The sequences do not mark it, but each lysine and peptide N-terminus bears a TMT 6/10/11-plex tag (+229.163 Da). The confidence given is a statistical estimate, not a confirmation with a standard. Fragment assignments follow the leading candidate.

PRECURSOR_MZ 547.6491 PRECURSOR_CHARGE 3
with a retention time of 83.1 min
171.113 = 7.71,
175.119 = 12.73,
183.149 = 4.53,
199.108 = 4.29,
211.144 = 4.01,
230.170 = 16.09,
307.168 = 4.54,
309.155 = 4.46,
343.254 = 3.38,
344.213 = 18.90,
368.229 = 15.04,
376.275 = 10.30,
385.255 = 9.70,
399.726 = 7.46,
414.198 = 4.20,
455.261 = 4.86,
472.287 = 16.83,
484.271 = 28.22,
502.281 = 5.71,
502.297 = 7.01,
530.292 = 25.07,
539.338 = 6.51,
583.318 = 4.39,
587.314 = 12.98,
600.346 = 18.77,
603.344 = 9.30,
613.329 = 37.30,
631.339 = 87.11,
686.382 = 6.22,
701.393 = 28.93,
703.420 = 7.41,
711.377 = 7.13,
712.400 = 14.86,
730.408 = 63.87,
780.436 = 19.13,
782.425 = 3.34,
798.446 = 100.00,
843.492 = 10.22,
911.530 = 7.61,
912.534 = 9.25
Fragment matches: 171.11: int(PT-CO) | 175.12: y1 | 183.15: int(LP-CO) | 199.11: int(PT) | 211.14: int(LP) | 230.17: whole tag | 344.21: b1 | 368.23: y3-NH3 | 385.26: y3 | 399.73: y7(2+) | 414.20: int(PTQS) | 455.26: y4-NH3 | 472.29: y4 | 502.30: a2 | 530.29: b2 | 583.32: y5-NH3 | 600.35: y5 | 603.34: a3 | 613.33: b3-H2O | 631.34: b3 | 701.39: y6 | 712.40: b4-H2O | 730.41: b4 | 780.44: y7-H2O | 798.45: y7 | 843.49: b5 | 911.53: y8
Match: NWTVLPTQSPIR 99%
PTMs: only the fixed ones
Formula: C72[13C]4H122N19[15N]O20
Mass error: +0.4 ppm
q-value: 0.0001
Organism: Drosophila melanogaster
Stretches of unproven order: P10-I11

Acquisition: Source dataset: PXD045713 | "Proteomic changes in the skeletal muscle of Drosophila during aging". Sample species: Drosophila melanogaster. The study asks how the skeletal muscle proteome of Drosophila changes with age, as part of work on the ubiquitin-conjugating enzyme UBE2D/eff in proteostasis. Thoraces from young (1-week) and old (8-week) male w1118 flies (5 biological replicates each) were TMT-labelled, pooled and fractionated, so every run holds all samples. Conditions of this sample: run type: fraction series; strain: w1118; material: thorax (skeletal muscle), male; mixed conditions: age 1 week and 8 weeks; fraction: 6. Peptides were generated by digestion with trypsin. Recorded with HCD fragmentation (instrument: Orbitrap Fusion).